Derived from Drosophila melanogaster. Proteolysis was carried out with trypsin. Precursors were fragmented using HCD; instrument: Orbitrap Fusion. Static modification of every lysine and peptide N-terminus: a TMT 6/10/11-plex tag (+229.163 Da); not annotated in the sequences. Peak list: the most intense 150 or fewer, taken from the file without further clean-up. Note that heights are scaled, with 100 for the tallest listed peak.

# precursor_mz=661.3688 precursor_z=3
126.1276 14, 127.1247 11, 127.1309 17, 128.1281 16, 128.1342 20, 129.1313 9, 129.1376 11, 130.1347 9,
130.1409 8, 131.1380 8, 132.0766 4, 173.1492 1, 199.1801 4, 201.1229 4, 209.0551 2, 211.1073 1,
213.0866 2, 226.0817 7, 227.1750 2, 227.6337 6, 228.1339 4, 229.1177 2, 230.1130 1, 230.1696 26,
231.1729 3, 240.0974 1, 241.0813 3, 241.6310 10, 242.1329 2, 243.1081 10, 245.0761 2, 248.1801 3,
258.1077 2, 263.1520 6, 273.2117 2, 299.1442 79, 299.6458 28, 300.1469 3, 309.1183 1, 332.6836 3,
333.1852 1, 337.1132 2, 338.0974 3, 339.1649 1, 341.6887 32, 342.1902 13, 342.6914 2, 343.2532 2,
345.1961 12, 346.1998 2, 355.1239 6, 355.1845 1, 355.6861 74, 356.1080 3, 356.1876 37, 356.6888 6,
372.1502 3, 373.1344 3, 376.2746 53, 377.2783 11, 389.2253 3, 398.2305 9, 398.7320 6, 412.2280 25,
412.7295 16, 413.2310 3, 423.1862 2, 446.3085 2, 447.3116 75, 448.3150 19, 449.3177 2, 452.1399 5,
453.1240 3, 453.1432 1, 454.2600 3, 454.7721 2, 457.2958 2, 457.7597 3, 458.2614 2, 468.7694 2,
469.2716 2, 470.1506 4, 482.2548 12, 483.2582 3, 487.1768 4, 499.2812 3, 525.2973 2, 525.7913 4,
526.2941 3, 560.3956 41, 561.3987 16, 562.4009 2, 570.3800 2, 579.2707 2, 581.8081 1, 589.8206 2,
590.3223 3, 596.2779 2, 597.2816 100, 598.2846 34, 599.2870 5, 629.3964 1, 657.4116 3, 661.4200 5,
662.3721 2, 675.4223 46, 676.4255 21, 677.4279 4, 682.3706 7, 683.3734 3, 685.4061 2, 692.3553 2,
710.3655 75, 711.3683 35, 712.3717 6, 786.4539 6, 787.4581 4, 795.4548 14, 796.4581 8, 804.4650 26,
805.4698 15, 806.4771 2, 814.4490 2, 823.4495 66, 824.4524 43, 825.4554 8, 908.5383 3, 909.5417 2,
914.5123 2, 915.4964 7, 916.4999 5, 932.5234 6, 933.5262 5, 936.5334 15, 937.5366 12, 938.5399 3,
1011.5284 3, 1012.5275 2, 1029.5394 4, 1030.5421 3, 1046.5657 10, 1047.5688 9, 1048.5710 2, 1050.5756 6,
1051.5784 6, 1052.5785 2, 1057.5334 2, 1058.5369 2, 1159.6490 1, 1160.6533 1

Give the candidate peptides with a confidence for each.
DHDLLINQEDLAK
Chance of being right: 99%

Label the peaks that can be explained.
597.2816 (b_3), 299.1442 (b_3²⁺), 447.3116 (y_2), 710.3655 (b_4), 355.6861 (b_4²⁺), 823.4495 (b_5), 376.2746 (y_1), 675.4223 (y_4), 824.4524 (b_5 M+1), 560.3956 (y_3), 356.1876 (b_4²⁺ M+1), 711.3683 (b_4 M+1), 598.2846 (b_3 M+1), 299.6458 (b_3²⁺ M+1), 804.4650 (y_5), 230.1696 (whole tag), 412.2280 (b_5²⁺), 676.4255 (y_4 M+1), 128.1342 (reporter ion), 448.3150 (y_2 M+1), 127.1309 (reporter ion), 412.7295 (b_5²⁺ M+1), 128.1281 (reporter ion), 561.3987 (y_3 M+1), 936.5334 (b_6), 805.4698 (y_5 M+1), 126.1276 (reporter ion), 795.4548 (a_5), 937.5366 (b_6 M+1), 345.1961 (b_1), 482.2548 (b_2), 129.1376 (reporter ion), 127.1247 (reporter ion), 377.2783 (y_1 M+1), 1046.5657 (y_7), 243.1081 (internal-NQ), 241.6310 (b_2²⁺), 129.1313 (reporter ion), 130.1347 (reporter ion), 1047.5688 (y_7 M+1), 825.4554 (b_5 M+2), 131.1380 (reporter ion), 796.4581 (a_5 M+1), 130.1409 (reporter ion), 915.4964 (y_6-NH3), 682.3706 (a_4), 932.5234 (y_6), 1051.5784 (b_7 M+1), 356.6888 (b_4²⁺ M+2), 786.4539 (y_5-H2O), 712.3717 (b_4 M+2), 1050.5756 (b_7), 355.1239 (internal-QED-H2O), 916.4999 (y_6-NH3 M+1), 599.2870 (b_3 M+2), 933.5262 (y_6 M+1), 228.1339 (internal-IN), 487.1768 (internal-NQED), 787.4581 (y_5-H2O M+1), 525.7913 (b_7²⁺), 199.1801 (internal-LL-CO), 1029.5394 (y_7-NH3), 201.1229 (internal-DL-CO), 677.4279 (y_4 M+2), 1030.5421 (y_7-NH3 M+1), 526.2941 (b_7²⁺ M+1), 413.2310 (b_5²⁺ M+2), 300.1469 (b_3²⁺ M+2), 483.2582 (b_2 M+1), 454.2600 (a_2), 372.1502 (internal-NQE), 908.5383 (a_6), 457.7597 (y_6-H2O²⁺), 938.5399 (b_6 M+2), 231.1729 (whole tag M+1), 590.3223 (b_8²⁺ M+1), 683.3734 (a_4 M+1), 373.1344 (internal-QED), 657.4116 (y_4-H2O), 242.1329 (b_2²⁺ M+1), 579.2707 (b_3-H2O), 258.1077 (internal-QE), 589.8206 (b_8²⁺), 469.2716 (b_6²⁺ M+1), 806.4771 (y_5 M+2), 1048.5710 (y_7 M+2), 468.7694 (b_6²⁺), 458.2614 (y_6-H2O²⁺ M+1), 227.1750 (internal-LL), 449.3177 (y_2 M+2), 909.5417 (a_6 M+1), 914.5123 (y_6-H2O), 346.1998 (b_1 M+1), 1052.5785 (b_7 M+2), 562.4009 (y_3 M+2), 692.3553 (b_4-H2O), 229.1177 (internal-DL), 245.0761 (internal-ED), 1160.6533 (y_8 M+1), 240.0974 (internal-QE-H2O), 230.1130 (internal-QE-CO), 1159.6490 (y_8)

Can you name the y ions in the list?
y1, y2, y3, y4, y5, y6, y7 and y8.

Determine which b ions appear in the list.
b1, b2, b3, b4, b5, b6, b7 and b8.